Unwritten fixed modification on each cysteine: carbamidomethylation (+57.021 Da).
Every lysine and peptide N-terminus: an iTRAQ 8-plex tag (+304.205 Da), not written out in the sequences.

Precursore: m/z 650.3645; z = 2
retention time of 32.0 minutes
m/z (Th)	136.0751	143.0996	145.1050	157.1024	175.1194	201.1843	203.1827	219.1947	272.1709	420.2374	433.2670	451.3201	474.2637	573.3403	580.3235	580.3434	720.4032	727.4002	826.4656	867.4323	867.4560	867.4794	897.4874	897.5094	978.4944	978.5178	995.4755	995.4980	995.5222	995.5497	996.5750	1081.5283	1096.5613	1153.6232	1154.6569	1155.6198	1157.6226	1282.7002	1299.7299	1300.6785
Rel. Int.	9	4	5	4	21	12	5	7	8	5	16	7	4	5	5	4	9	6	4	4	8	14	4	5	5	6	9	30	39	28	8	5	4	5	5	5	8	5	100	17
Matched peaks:
  175.1194 y1 +R
  474.2637 y4 +AVE
  573.3403 y5 +V
  720.4032 y6 +F
  867.4794 y7 +F
  433.2670 b1 +Q
  580.3434 b2 +F
  727.4002 b3 +F
  826.4656 b4 +V
  897.5094 b5 +A
  996.5750 b6 +V
  1299.7299 parent
Potential peptides:
* QFFVAVER - confident, 99%
Modifications: only the fixed ones
Precursor mass error: -11.2 ppm
Explained intensity: 44%
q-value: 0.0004
From protein: RNA helicase (EIF4A3, A0ABI7Z4L7)
Residues: 253-260
Protein's organism: Felis catus

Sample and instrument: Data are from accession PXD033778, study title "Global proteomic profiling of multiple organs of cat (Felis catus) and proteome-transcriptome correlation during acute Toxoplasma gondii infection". The sample derives from Felis catus. The enzyme used for digestion was trypsin. The mass spectrometer was TripleTOF 5600.